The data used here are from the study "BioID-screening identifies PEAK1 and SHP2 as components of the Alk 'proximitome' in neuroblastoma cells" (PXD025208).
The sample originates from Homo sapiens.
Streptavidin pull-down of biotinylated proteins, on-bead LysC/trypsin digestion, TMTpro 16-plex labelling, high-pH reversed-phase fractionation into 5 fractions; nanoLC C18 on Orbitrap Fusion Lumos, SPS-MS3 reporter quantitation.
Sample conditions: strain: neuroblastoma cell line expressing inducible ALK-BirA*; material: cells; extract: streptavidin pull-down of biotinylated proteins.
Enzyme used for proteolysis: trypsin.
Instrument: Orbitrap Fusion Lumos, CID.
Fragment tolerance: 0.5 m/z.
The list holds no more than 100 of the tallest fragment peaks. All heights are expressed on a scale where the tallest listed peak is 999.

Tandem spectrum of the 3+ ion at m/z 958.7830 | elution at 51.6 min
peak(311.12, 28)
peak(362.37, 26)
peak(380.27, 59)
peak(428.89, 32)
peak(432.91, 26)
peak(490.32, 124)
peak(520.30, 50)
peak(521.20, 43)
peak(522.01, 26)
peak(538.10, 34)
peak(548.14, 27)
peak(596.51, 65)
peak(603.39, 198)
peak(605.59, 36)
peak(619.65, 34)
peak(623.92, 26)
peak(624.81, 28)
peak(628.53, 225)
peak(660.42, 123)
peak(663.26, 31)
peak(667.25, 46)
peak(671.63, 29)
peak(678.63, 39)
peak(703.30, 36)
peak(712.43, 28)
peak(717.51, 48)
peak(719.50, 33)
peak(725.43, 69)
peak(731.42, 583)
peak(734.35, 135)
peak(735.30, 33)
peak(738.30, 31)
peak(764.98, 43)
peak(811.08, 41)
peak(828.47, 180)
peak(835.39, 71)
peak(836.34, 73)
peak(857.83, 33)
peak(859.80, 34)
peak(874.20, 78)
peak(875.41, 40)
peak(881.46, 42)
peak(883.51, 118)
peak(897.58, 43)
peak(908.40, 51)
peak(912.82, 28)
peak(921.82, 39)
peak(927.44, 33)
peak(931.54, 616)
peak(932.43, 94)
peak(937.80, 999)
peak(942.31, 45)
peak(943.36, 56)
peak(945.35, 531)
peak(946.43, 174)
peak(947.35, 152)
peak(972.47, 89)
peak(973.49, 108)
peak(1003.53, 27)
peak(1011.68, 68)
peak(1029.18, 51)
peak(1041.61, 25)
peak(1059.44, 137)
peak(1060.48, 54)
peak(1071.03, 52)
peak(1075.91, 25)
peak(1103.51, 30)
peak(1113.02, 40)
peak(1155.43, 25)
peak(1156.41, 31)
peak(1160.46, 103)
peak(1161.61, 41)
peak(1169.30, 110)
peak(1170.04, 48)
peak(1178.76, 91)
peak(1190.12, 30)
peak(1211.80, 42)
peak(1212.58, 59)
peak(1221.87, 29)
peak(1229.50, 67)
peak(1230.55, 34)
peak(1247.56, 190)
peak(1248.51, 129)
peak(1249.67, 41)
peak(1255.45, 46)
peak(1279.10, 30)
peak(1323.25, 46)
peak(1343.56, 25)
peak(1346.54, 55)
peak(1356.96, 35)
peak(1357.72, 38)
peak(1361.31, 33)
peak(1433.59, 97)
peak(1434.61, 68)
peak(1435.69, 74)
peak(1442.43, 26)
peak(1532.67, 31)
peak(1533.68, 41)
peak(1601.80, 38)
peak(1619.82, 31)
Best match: (tmtpro)-M(ox)SGEC(mmts)APNVSVSVSTSHTTISGGGSR
ID confidence: 99%
Alternatives: none
PTMs: a TMTpro tag on the N-terminus, oxidation on M1 and methylthio (MMTS) blocking on C5
Calculated monoisotopic mass: 2873.3278 Da
Precursor error: -0.2 ppm
Matched intensity: 29%
Bond coverage: 15 of 25
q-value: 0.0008
From protein: Keratin, type II cytoskeletal 1 (KRT1, P04264)
Location: 493-518
Protein's organism: Homo sapiens
Labelled peaks:
b6	945.35
y13	1247.56
b6 isotope	946.43
y11	1059.44
y8	734.35
y13 isotope	1248.51
b20-H2O++ or b20-NH3++	1169.30
y12	1160.46
y15	1433.59
y10	972.47
b5	874.20
y9	835.39
b4	725.43
y15 isotope	1434.61
y14	1346.54
y11 isotope	1060.48
b18++	1071.03
y6	520.30
b9	1255.45
y12 isotope	1161.61
y8 isotope	735.30
b14++	857.83
b8	1156.41
y17	1619.82
y16	1532.67